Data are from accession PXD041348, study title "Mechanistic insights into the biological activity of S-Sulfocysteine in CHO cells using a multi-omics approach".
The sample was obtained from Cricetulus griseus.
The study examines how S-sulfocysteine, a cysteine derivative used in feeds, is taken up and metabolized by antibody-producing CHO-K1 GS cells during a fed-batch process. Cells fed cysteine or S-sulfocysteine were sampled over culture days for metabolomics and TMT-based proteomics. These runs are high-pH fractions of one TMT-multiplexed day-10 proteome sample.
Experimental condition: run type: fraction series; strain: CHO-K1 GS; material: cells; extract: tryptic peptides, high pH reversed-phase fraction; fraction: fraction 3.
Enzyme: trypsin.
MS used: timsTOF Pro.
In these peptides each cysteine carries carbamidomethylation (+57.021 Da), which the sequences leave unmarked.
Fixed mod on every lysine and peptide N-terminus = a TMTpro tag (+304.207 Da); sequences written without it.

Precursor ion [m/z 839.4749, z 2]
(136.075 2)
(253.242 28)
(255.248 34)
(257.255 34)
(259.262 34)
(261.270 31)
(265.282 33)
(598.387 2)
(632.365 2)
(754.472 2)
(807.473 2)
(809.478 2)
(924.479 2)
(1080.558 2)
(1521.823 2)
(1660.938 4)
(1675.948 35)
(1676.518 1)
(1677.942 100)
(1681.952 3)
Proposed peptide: NGGVYEGVFK (confidence 0.90)
Modified residues: only the fixed ones | Calculated monoisotopic mass: 1676.9383 Da | Precursor error: -1.8 ppm | Measured neutral mass: 1676.935 Da | Residues whose order the peaks leave open: N1-V4, Y5-E6, G7-V8, F9-K10
Peak labels:
mz,ion
136.075,imm(Y)
598.387,y_2
632.365,b_4
754.472,y_4
924.479,b_6
1080.558,b_8
1677.942,p